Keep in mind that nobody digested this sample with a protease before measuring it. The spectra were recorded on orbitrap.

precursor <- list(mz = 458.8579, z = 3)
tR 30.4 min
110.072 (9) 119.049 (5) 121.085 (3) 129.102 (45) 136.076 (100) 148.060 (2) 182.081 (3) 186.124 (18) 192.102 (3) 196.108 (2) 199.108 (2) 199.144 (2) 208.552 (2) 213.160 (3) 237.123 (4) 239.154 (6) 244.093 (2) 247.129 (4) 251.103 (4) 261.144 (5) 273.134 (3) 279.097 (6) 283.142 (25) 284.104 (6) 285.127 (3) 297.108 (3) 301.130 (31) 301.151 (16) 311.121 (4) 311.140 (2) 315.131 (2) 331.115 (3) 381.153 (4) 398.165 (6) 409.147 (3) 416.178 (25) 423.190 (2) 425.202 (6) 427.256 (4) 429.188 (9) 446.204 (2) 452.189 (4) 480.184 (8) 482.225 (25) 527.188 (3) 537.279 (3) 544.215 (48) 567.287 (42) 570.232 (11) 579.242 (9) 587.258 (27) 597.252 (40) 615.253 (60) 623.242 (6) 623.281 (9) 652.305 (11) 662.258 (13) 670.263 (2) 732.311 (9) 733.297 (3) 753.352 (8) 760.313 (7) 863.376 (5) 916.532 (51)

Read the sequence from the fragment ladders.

The precursor at m/z 458.8579, charge 3+, has a neutral mass of 1373.552 Da.

y ladder as read from the C-terminus, with water plus a proton (19.018) as the base:
y1 182.081: +163.063 = Y
y2 297.108: +115.027 = D
y3 425.202: +128.094 = K
y4 482.225: +57.023 = G
y5 597.252: +115.027 = D
y6 760.313: +163.061 = Y
Last y ion to MH+: 614.25 = unidentified residues

b series from the N-terminal end, starting value H+ (1.007):
b(n) 381.153: +380.146 = unidentified residues
b(n) 544.215: +163.062 = Y
b(n) 615.253: +71.038 = A

What the steps support is (380.146 Da)YAYDGKDY; they leave the rest open.

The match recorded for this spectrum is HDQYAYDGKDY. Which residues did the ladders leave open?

380.146: HDQ, 380.144 by calculation
Peptide mass: 1373.552 Da (calculated).

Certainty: confident, 99%
Peak annotations: Imm-Y at 136.08, b5 at 615.25, b4 at 544.22, y5 at 597.25, a5 at 587.26, y7++ at 416.18, y4 at 482.23, internal-GK at 186.12, internal-DGK at 301.15, y5-H2O at 579.24, Imm-H at 110.07, y6 at 760.31, y3 at 425.20, y2-H2O at 279.10, b3 at 381.15, y1 at 182.08, b4-NH3 at 527.19, y2 at 297.11, internal-DQ at 244.09